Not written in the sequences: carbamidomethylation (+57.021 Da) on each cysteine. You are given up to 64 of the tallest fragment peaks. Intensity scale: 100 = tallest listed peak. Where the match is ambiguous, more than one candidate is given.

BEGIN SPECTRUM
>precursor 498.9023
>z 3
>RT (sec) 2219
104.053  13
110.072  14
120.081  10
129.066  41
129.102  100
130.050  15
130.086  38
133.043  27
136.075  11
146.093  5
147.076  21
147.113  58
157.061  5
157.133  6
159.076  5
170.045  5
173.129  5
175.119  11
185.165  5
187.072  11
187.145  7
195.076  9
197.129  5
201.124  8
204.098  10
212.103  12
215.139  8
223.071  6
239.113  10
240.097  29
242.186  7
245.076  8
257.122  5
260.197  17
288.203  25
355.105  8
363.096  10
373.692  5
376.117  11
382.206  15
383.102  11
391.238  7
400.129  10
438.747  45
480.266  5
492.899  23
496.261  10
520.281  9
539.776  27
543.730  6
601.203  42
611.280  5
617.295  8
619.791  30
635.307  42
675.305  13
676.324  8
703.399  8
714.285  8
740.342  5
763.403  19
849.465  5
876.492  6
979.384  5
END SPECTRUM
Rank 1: QQCSDLKDEMIK (prob. 0.99)
Calculated mass: 1493.6854 Da
Precursor error: -0.2 ppm
Share of listed intensity explained: 68%
Backbone bonds with an ion: 10 of 11
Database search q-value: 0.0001
Precursor neutral mass: 1493.685 Da
Marked peaks: 104.053 [M immonium] | 129.102 [y1-H2O] | 130.086 [y1-NH3] | 133.043 [C(cam) immonium] | 147.113 [y1] | 239.113 [b2-H2O] | 240.097 [b2-NH3] | 242.186 [y2-H2O] | 245.076 [internal DE] | 257.122 [b2] | 260.197 [y2] | 363.096 [internal CSD] | 373.692 [y6-NH3(2+)] | 376.117 [internal DEM] | 382.206 [y6(2+)] | 391.238 [y3] | 400.129 [b3-NH3] | 438.747 [y7(2+)] | 492.899 [precursor-H2O(3+)] | 496.261 [y8(2+)] | 520.281 [y4] | 539.776 [y9(2+)] | 543.730 [b9-H2O(2+)] | 601.203 [b5-H2O] | 611.280 [y10-NH3(2+)] | 617.295 [y5-H2O] | 619.791 [y10(2+)] | 635.307 [y5] | 675.305 [y11-NH3(2+)] | 714.285 [b6-H2O] | 763.403 [y6] | 876.492 [y7]

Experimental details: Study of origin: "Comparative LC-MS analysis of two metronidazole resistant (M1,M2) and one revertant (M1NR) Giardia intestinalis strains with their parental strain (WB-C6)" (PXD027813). Species of origin: Giardia lamblia ATCC 50803. Conditions of this sample: material: trophozoite cells; medium: TYI-S-33; strain: WB-C6; genotype: parental, metronidazole sensitive. Enzyme: trypsin. Setup: Q Exactive Plus, HCD.